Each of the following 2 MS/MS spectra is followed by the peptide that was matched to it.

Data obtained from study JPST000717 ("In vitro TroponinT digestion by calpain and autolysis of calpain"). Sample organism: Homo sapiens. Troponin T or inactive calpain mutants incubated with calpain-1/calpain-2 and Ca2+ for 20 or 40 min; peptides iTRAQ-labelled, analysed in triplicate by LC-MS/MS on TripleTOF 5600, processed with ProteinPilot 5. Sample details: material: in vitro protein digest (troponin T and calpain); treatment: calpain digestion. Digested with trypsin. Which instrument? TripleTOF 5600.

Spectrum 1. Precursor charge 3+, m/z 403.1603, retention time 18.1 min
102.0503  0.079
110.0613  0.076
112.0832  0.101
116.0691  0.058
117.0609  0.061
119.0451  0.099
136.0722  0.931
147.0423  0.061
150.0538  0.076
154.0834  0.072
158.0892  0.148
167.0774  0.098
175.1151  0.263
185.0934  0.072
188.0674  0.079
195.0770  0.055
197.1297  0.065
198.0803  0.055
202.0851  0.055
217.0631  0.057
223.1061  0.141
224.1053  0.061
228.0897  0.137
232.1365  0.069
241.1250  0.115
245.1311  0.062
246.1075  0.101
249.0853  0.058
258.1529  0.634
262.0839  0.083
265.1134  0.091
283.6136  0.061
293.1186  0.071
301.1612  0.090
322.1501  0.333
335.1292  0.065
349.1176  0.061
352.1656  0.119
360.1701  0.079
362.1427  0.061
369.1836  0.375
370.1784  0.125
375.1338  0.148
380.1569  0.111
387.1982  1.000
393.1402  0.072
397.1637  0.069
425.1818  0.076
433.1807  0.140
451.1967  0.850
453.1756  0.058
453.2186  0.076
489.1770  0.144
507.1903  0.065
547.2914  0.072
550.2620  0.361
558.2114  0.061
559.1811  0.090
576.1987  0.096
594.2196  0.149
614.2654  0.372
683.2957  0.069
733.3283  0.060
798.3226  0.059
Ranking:
1. SGTM[+15.9949]NSYEM[+15.9949]R	0.98
Calculated mass: 1206.4645 Da
Share of listed intensity explained: 41%
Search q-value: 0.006
Order not shown by the fragments: S1-T3, M9-R10
Interpreted peaks: b3 at 246.1075; y2 at 322.1501; int. M[+15.9949]NS at 349.1176; b4-18 at 375.1338; y3-64 at 387.1982; b4 at 393.1402; precursor-18^3 at 397.1637; y3-18 at 433.1807; y3 at 451.1967; b5-18 at 489.1770; b5 at 507.1903; y4-64 at 550.2620; b6-18 at 576.1987; b6 at 594.2196; y4 at 614.2654; y6-17 at 798.3226

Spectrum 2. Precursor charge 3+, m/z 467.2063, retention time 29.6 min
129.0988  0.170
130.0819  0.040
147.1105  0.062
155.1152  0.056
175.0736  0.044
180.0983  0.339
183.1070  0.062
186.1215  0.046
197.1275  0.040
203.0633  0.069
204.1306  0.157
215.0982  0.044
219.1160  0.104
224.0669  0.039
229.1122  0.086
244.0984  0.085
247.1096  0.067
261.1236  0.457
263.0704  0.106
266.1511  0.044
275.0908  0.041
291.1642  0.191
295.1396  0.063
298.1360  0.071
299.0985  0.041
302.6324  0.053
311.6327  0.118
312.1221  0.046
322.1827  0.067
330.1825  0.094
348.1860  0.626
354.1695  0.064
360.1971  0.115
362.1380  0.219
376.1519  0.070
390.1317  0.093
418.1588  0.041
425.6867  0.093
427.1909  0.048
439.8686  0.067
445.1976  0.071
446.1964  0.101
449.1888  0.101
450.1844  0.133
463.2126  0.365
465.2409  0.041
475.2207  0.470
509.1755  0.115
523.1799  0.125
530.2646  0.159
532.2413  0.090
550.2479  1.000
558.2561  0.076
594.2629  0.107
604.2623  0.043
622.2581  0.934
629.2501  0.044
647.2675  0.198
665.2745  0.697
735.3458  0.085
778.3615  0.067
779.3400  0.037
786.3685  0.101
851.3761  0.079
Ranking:
1. IM[+15.9949]VDM[+15.9949]LDSDGSGK	0.99
Calculated mass: 1398.6007 Da
Share of listed intensity explained: 71%
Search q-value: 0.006
Order not shown by the fragments: I1-M2
Interpreted peaks: y1 at 147.1105; y2-18 at 186.1215; b2-64 at 197.1275; y2 at 204.1306; int. M[+15.9949]V-28 at 219.1160; int. M[+15.9949]V at 247.1096; b2 at 261.1236; int. DM[+15.9949] at 263.0704; y3 at 291.1642; y4-18 at 330.1825; y4 at 348.1860; b3 at 360.1971; int. M[+15.9949]VD at 362.1380; int. DM[+15.9949]L at 376.1519; y5-18 at 445.1976; y5-17 at 446.1964; y5 at 463.2126; b4 at 475.2207; int. M[+15.9949]VDM[+15.9949] at 509.1755; y6-18 at 532.2413; y6 at 550.2479; b5-64 at 558.2561; a5 at 594.2629; b5 at 622.2581; y7-18 at 647.2675; y7 at 665.2745; b6 at 735.3458; y8 at 778.3615; b7-64 at 786.3685